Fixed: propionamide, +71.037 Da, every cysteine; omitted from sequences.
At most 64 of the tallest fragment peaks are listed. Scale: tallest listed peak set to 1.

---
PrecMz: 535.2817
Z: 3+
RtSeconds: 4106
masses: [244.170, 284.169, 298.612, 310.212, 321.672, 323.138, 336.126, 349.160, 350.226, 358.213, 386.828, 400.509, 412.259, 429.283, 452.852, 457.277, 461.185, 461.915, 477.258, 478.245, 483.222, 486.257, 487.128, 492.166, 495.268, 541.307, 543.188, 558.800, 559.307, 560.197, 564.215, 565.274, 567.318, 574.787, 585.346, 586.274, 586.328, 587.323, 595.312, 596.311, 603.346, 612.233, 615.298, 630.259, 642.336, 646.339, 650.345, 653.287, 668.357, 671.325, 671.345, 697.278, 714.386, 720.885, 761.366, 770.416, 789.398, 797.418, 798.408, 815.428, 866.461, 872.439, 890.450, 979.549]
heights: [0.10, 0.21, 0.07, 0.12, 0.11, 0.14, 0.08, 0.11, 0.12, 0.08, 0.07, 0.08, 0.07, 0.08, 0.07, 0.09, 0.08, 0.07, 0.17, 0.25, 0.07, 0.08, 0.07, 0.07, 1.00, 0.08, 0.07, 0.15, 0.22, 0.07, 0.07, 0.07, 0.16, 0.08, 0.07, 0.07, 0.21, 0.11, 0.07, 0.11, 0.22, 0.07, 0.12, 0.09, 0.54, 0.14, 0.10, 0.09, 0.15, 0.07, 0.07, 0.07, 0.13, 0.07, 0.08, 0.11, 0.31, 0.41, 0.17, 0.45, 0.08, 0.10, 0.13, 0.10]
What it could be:
  FPLVEQTFFPNHK (0.98)
Calculated mass: 1602.8195 Da
Precursor mass error: +2.4 ppm
Share of listed intensity explained: 59%
Cleavages seen: 9 of 12
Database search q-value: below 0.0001
Source protein: Synapsin-3 (SYN3, O14994)
Position in protein: 223-235
Protein's organism: Homo sapiens
Observed mass: 1602.823 Da
Residues the ladder does not order: P2-L3, P10-N11, H12-K13
Peak identities:
* 284.169 = y2
* 495.268 = y4
* 642.336 = y5
* 321.672 = y5 2+
* 789.398 = y6
* 890.450 = y7
* 486.257 = y12 3+
* 358.213 = b3
* 457.277 = b4
* 586.328 = b5
* 714.386 = b6
* 815.428 = b7
* 477.258 = y4-H2O
* 478.245 = y4-NH3
* 872.439 = y7-H2O
* 565.274 = y9-H2O 2+
* 615.298 = y10-NH3 2+
* 671.345 = y11-H2O 2+
* 797.418 = b7-H2O
* 798.408 = b7-NH3
* 429.283 = a4
* 310.212 = PLV internal
* 349.160 = PNH internal
* 567.318 = PLVEQ internal
* 668.357 = PLVEQT internal

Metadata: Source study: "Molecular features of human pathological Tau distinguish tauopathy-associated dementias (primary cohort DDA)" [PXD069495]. Organism(s): Homo sapiens. Cortex homogenised, sarkosyl-insoluble fraction isolated by ultracentrifugation, FASP trypsin digestion with acrylamide alkylation, C18 desalting; nanoElute C18 90 min gradient on timsTOF Pro in DDA-PASEF mode. Sample details: material: cerebral cortex; clinical group: chronic traumatic encephalopathy; extract: sarkosyl-insoluble fraction. The sample was digested using trypsin. These spectra were measured on timsTOF Pro.